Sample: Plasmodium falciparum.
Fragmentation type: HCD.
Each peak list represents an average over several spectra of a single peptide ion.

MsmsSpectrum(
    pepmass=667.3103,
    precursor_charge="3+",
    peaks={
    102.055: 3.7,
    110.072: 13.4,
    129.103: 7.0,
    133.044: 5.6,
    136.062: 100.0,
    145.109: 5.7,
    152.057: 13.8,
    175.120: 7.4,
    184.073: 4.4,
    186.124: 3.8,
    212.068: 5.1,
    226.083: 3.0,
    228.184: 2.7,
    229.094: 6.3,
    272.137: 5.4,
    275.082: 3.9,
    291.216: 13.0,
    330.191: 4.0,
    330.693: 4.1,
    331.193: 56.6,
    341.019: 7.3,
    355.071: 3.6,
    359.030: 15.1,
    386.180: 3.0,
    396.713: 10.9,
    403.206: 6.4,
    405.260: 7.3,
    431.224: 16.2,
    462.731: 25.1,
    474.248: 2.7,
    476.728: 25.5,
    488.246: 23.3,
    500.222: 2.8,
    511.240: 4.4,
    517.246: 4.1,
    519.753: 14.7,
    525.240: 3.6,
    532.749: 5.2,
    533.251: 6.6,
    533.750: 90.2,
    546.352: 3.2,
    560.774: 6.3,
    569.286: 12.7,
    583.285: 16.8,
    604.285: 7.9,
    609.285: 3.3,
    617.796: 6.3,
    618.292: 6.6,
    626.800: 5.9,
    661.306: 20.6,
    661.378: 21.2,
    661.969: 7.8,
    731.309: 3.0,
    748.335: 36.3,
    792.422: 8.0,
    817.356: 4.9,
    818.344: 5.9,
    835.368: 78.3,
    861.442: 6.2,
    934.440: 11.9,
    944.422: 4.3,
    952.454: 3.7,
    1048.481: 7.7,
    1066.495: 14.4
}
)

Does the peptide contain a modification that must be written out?
Yes (an iTRAQ 4-plex tag on the N-terminus, an iTRAQ 4-plex tag on K1 and carbamidomethylation on C5).

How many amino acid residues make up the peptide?
The peptide has 15 residues.

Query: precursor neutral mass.
1998.909 Da, found by subtracting 1.00728 from the m/z and multiplying the difference by 3.

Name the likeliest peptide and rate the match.
[iTRAQ4plex]-K[iTRAQ4plex]EDMC[Carbamidomethyl]NVSSGSNNNR, probability 0.99

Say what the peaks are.
immonium E: 102.055
immonium C(cam): 133.044
tag ion: 145.109
y1: 175.120
int. NN: 229.094
y2-NH3: 272.137
int. C[Carbamidomethyl]N: 275.082
b3²⁺: 331.193
y3-NH3: 386.180
b4²⁺: 396.713
y3: 403.206
b5²⁺: 476.728
y4-NH3: 500.222
y4: 517.246
b6-NH3²⁺: 525.240
b6²⁺: 533.750
b2: 546.352
b7²⁺: 583.285
y5: 604.285
b8-H2O²⁺: 617.796
b8-NH3²⁺: 618.292
b8²⁺: 626.800
y6: 661.306
b3: 661.378
y7-NH3: 731.309
y7: 748.335
b4: 792.422
y8-H2O: 817.356
y8-NH3: 818.344
y8: 835.368
y9: 934.440
b5: 952.454
y10: 1048.481
b6: 1066.495

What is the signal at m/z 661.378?
At m/z 661.378 the ion is b3, which denotes the first 3 residues (KED), charge 1+.